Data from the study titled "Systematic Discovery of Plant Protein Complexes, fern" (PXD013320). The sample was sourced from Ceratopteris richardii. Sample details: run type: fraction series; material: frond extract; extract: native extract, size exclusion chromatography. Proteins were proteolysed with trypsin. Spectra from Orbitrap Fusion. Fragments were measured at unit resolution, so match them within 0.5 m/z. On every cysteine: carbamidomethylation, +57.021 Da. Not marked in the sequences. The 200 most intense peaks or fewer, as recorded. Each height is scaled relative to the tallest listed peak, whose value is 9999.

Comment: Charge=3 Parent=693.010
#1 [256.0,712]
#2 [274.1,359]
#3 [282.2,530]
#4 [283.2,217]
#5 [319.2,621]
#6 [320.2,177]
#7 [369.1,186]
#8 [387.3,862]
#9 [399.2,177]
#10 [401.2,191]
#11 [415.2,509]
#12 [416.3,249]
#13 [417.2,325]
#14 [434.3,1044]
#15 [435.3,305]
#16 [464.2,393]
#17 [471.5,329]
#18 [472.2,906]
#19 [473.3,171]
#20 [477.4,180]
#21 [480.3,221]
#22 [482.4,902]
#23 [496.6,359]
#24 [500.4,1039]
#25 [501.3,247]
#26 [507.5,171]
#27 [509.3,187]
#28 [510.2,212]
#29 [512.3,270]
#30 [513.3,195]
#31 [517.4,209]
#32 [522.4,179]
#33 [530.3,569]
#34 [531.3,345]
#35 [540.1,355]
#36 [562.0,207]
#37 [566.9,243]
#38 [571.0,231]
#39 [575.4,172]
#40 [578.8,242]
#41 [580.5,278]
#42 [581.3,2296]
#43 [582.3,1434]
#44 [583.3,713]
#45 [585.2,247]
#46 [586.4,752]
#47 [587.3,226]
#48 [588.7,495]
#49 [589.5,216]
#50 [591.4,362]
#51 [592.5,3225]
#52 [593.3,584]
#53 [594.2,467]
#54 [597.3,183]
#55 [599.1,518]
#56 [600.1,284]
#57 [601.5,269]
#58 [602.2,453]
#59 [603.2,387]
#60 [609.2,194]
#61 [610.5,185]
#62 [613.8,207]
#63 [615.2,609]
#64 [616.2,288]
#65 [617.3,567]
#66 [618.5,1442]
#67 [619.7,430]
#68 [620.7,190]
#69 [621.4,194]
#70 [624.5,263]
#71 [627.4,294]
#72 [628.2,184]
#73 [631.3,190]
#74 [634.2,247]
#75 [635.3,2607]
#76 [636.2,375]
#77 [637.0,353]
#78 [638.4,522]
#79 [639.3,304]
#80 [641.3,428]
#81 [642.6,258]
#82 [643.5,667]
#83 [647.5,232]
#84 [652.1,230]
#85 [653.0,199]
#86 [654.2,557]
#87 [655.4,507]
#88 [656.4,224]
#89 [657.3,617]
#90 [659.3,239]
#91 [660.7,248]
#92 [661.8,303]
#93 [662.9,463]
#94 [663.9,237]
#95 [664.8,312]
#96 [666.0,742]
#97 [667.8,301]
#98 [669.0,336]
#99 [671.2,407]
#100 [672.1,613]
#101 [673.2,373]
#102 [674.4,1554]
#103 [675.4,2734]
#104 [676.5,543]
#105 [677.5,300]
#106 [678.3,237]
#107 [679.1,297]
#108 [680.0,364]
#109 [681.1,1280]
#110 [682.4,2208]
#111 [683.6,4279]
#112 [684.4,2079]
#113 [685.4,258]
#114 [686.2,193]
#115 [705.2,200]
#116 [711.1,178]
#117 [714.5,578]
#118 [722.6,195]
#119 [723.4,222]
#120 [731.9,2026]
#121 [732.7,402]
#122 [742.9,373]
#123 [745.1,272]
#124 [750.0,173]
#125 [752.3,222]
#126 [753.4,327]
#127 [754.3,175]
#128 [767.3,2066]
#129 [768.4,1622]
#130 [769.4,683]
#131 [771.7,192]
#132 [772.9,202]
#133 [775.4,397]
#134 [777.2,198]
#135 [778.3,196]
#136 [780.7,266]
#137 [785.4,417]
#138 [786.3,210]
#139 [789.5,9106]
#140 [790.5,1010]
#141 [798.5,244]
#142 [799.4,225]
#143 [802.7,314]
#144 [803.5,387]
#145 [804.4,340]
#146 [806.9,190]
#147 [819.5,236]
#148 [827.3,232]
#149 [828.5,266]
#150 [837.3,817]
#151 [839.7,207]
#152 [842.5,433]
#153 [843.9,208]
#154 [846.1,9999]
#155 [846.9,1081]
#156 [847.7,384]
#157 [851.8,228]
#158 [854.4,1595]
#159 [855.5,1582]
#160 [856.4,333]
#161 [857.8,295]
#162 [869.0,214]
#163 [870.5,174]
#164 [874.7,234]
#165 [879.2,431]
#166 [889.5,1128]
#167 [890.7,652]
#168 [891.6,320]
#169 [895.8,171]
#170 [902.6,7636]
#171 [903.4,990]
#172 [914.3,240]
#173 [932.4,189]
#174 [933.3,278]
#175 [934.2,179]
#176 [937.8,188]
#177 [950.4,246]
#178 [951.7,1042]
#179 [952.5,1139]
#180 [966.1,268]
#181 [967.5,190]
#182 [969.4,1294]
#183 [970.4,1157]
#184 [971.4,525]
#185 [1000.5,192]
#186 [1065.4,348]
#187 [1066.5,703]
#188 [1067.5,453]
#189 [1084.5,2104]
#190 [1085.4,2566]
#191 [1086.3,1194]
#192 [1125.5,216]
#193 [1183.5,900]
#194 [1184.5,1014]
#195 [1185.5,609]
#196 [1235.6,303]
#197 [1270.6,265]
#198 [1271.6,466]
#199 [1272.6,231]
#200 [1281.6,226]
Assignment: SSVLLDVKPWDDETDMVK, probability 0.99
Mods: none | Calculated mass: 2076.0085 Da | Explained intensity: 30% | Bond coverage: 8 of 17 | Order not fixed by the main ion series: P9-D11, D12-K18
Identified fragments:
- 274.1: b_3
- 387.3: b_4
- 472.2: a_5
- 482.4: b_5-H2O or y_12-H2O^3
- 500.4: b_5
- 501.3: b_5 13C
- 618.5: y_10^2
- 635.3: y_16^3
- 682.4: y_11^2
- 714.5: b_7
- 731.9: y_12^2
- 789.5: y_13^2
- 837.3: y_7
- 842.5: b_8
- 846.1: y_14^2
- 902.6: y_15^2